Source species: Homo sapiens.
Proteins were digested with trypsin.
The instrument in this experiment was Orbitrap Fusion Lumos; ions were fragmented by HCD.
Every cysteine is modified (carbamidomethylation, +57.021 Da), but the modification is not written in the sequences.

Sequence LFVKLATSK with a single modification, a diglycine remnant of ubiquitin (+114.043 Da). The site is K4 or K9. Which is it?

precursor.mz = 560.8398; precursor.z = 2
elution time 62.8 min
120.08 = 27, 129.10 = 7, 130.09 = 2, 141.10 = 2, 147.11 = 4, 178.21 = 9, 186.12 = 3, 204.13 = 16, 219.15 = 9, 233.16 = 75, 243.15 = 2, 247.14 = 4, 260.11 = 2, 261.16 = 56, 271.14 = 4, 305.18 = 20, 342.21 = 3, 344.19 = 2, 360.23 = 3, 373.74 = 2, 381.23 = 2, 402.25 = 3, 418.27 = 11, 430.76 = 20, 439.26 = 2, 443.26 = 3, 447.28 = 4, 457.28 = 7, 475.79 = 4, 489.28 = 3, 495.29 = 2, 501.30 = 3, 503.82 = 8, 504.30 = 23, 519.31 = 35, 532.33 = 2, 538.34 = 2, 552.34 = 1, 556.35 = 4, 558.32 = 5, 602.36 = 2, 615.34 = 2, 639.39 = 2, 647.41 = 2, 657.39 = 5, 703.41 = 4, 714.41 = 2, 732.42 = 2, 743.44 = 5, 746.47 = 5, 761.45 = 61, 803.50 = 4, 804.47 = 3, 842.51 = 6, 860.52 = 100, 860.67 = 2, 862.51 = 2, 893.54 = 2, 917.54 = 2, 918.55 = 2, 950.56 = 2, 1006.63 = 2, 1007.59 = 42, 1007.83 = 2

Checked against y1 at 147.11, y5 at 519.31 and b4 at 602.36: K4 fits, no fit for K9. The modification is placed on K4, which gives LFVK[GG]LATSK.

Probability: 95%
Labelled peaks: 860.52: y7; 233.16: a2; 761.45: y6; 261.16: b2; 1007.59: y8; 519.31: y5; 120.08: immonium F; 504.30: y8++; 430.76: y7++; 219.15: int(FV-CO); 129.10: y1-H2O; 842.51: y7-H2O; 743.44: y6-H2O; 147.11: y1; 247.14: int(FV); 501.30: y5-H2O; 489.28: int(FVK[GG]); 360.23: b3; 342.21: b3-H2O; 381.23: y6++; 130.09: y1-NH3; 495.29: y8-H2O++; 602.36: b4; 243.15: b2-H2O